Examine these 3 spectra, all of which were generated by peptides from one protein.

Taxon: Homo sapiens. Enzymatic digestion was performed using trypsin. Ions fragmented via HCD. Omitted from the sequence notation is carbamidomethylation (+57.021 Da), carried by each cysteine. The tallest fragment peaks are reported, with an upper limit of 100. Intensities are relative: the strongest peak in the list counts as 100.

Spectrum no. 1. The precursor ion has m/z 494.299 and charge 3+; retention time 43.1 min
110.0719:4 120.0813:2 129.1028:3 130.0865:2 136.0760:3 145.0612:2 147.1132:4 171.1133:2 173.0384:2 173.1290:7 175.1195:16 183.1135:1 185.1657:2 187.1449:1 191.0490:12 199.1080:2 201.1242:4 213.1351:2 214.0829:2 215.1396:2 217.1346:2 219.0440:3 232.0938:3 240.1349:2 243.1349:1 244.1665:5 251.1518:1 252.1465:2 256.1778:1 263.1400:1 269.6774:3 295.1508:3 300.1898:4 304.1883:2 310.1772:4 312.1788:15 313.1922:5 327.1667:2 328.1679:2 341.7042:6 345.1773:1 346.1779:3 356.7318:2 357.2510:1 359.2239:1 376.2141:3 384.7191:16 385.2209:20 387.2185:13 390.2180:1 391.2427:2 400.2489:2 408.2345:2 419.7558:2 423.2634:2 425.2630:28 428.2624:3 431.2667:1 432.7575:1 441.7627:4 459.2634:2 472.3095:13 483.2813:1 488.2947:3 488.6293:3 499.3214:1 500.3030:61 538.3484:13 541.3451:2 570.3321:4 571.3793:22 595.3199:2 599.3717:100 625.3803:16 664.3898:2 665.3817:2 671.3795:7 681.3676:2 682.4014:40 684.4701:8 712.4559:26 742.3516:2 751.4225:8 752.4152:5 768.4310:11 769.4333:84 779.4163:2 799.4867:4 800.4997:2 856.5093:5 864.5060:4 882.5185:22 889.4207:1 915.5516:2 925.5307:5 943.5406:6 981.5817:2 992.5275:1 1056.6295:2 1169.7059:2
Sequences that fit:
1) RVMIVLSGSLLHR	0.99
Peak assignments: 110.0719: imm(H); 145.0612: int. SG; 173.1290: int. LS-CO; 175.1195: y1; 183.1135: int. LS-H2O; 201.1242: int. LS; 213.1351: y3++; 214.0829: int. SGS-H2O; 232.0938: int. SGS; 251.1518: int. LH; 256.1778: b2; 269.6774: y4++; 295.1508: y2-NH3; 300.1898: b5++; 304.1883: y5-H2O++; 312.1788: y2; 313.1922: y5++; 341.7042: y6++; 345.1773: int. LSGS; 356.7318: b6++; 359.2239: a3; 376.2141: y7-H2O++; 385.2209: y7++; 387.2185: b3; 391.2427: b7-H2O++; 400.2489: b7++; 408.2345: y3-NH3; 419.7558: b8-H2O++; 425.2630: y3; 432.7575: y8-H2O++; 441.7627: y8++; 472.3095: a4; 483.2813: b4-NH3; 488.2947: precursor-H2O+++; 488.6293: precursor-H2O+++ 13C; 500.3030: b4; 538.3484: y4; 571.3793: a5; 599.3717: b5; 625.3803: y5; 664.3898: y6-H2O; 665.3817: y6-NH3; 682.4014: y6; 712.4559: b6; 751.4225: y7-H2O; 769.4333: y7; 799.4867: b7; 856.5093: b8; 864.5060: y8-H2O; 882.5185: y8; 915.5516: a9; 925.5307: b9-H2O; 943.5406: b9; 981.5817: y9; 1056.6295: b10; 1169.7059: b11

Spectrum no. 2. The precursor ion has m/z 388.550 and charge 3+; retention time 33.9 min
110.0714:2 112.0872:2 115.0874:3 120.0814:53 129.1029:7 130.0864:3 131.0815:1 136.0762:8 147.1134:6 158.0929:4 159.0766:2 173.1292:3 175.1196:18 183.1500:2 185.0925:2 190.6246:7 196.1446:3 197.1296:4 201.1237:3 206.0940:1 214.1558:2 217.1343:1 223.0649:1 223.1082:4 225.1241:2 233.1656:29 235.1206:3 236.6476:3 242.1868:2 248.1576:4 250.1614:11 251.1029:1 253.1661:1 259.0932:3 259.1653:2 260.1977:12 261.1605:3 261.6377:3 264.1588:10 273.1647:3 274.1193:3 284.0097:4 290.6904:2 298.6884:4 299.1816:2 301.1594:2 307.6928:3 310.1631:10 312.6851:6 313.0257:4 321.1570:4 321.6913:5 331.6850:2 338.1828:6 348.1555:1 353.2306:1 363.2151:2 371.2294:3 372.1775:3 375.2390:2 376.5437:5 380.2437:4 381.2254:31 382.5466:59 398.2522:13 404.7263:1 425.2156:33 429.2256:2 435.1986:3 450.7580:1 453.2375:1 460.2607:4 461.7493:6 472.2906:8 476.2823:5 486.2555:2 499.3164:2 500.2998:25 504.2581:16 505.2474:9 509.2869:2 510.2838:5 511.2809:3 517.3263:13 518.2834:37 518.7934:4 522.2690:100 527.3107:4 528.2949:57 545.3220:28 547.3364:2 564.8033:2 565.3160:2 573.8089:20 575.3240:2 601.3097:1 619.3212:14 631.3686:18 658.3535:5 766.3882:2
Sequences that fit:
1) QLRFPPSYR	0.99
Peak assignments: 112.0872: imm(R-NH3); 120.0814: imm(F); 136.0762: imm(Y); 158.0929: y1-NH3; 175.1196: y1; 185.0925: int. PS; 190.6246: b3-H2O++; 214.1558: a2; 223.1082: int. SY-CO; 225.1241: b2-NH3; 251.1029: int. SY; 261.6377: y4++; 264.1588: b4-H2O++; 273.1647: b4++; 301.1594: y5-H2O++; 310.1631: y5++; 312.6851: b5-H2O++; 321.1570: y2-NH3; 321.6913: b5++; 338.1828: y2; 348.1555: int. PSY; 380.2437: b3-H2O; 381.2254: b3-NH3; 382.5466: precursor-H2O+++; 398.2522: b3; 404.7263: b7-H2O++; 425.2156: y3; 453.2375: y7-NH3++; 461.7493: y7++; 486.2555: b8-H2O++; 504.2581: y4-H2O; 509.2869: y8-H2O++; 517.3263: a4; 522.2690: y4; 527.3107: b4-H2O; 528.2949: b4-NH3; 545.3220: b4; 601.3097: y5-H2O; 619.3212: y5; 766.3882: y6

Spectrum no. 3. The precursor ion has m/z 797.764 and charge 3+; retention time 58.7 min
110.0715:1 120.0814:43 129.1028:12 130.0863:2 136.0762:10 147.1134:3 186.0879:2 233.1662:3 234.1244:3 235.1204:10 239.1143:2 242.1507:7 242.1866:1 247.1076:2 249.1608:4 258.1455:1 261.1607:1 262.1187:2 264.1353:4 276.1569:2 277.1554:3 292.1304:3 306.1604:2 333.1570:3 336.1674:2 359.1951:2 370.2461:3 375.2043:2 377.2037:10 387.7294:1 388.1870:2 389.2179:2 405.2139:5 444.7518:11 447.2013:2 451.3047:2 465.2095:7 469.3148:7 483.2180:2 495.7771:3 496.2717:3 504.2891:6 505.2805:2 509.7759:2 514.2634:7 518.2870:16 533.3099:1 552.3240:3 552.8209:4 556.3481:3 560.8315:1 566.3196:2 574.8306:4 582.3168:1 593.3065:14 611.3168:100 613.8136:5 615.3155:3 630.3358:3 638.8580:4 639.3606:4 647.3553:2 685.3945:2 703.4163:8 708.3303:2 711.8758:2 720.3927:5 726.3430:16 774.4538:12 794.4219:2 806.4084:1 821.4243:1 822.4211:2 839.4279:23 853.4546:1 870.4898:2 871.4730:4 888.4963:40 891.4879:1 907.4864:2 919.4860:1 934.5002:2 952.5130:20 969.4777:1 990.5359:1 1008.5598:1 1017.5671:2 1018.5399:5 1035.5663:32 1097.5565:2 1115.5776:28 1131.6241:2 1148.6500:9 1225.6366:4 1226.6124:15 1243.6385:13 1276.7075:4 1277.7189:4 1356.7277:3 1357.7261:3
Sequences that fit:
1) AGLKVSFANFIQYLLDPHTEK	0.99
Peak assignments: 110.0715: imm(H); 120.0814: imm(F); 129.1028: y1-H2O; 130.0863: y1-NH3; 136.0762: imm(Y); 147.1134: y1; 186.0879: int. AN; 233.1662: int. FI-CO; 234.1244: int. NF-CO; 235.1204: int. PH; 239.1143: int. HT; 242.1507: b3; 242.1866: int. LK; 249.1608: int. YL-CO; 258.1455: y2-H2O; 261.1607: int. FI; 262.1187: int. NF; 264.1353: int. QY-CO; 276.1569: y2; 277.1554: int. YL; 292.1304: int. QY; 306.1604: y5++; 333.1570: int. FAN; 336.1674: int. PHT; 359.1951: y3-H2O; 370.2461: b4; 375.2043: int. NFI; 377.2037: y3; 387.7294: b8++; 389.2179: int. FIQ; 405.2139: int. IQY; 444.7518: b9++; 451.3047: b5-H2O; 465.2095: int. PHTE; 469.3148: b5; 509.7759: b10-NH3++; 514.2634: y4; 518.2870: b10++; 556.3481: b6; 566.3196: b11-NH3++; 574.8306: b11++; 593.3065: y5-H2O; 611.3168: y5; 613.8136: y10-NH3++; 638.8580: b12++; 639.3606: b12++ 13C; 703.4163: b7; 708.3303: y6-H2O; 711.8758: b13-NH3++; 720.3927: b13++; 726.3430: y6; 774.4538: b8; 821.4243: y7-H2O; 839.4279: y7; 870.4898: b9-H2O; 871.4730: b9-NH3; 888.4963: b9; 934.5002: y8-H2O; 952.5130: y8; 1018.5399: b10-NH3; 1035.5663: b10; 1097.5565: y9-H2O; 1115.5776: y9; 1131.6241: b11-NH3; 1148.6500: b11; 1226.6124: y10-NH3; 1243.6385: y10; 1276.7075: b12; 1277.7189: b12 13C; 1356.7277: y11; 1357.7261: y11 13C

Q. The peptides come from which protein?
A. Carbohydrate sulfotransferase 12 (CHST12, Q9NRB3).

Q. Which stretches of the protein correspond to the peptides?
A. RVMIVLSGSLLHR (180-192), AGLKVSFANFIQYLLDPHTEK (294-314), QLRFPPSYR (361-369).

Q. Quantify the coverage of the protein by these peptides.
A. 43 of its 414 residues (10%).